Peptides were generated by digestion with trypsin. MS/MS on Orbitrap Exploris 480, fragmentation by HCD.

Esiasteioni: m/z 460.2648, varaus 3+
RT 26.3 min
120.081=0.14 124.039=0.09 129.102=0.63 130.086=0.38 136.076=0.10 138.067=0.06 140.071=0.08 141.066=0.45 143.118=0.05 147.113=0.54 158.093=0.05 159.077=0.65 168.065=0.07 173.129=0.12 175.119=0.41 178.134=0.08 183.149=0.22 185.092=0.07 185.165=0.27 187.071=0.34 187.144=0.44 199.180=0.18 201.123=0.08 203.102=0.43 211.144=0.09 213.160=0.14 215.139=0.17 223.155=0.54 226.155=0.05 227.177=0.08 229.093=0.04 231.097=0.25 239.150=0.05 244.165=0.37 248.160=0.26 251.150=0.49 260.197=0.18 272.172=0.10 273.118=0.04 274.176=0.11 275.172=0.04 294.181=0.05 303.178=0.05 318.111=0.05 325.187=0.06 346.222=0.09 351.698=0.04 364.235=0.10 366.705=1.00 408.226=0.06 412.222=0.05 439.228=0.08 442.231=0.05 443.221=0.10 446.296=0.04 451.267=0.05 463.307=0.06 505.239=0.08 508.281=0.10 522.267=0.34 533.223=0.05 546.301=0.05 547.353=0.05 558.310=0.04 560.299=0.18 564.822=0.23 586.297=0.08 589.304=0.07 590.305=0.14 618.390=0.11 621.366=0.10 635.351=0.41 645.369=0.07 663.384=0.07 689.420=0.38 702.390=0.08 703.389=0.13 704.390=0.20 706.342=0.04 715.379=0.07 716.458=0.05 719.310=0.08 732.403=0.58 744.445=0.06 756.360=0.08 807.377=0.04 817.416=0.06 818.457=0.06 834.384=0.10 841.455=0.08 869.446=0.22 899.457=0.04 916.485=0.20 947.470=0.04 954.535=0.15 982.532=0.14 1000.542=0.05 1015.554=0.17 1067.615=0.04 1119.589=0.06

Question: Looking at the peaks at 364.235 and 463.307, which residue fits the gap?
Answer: Delta = 99.072; match: valine (V) (residue mass 99.068).

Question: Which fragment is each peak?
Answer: 129.102 (y1-H2O), 130.086 (y1-NH3), 147.113 (y1), 223.155 (a2), 251.150 (b2), 260.197 (y2), 346.222 (b3-H2O), 351.698 (y6++), 364.235 (b3), 463.307 (b4), 508.281 (y9++), 560.299 (b10++), 564.822 (y10++), 621.366 (y11++), 702.390 (y6), 817.416 (y7), 899.457 (y8-NH3), 916.485 (y8), 1015.554 (y9), 1119.589 (b10)

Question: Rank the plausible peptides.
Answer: HLIVVDRDGNLK
Probability: 0.99

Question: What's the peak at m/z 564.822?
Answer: The peak at m/z 564.822 is y10++: the last 10 residues (IVVDRDGNLK), charge 2+.

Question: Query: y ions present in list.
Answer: y1, y2, y6, y7, y8, y9, y10 and y11.

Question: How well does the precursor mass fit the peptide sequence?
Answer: The m/z should be 460.2649 in theory, so the error is -0.2 ppm.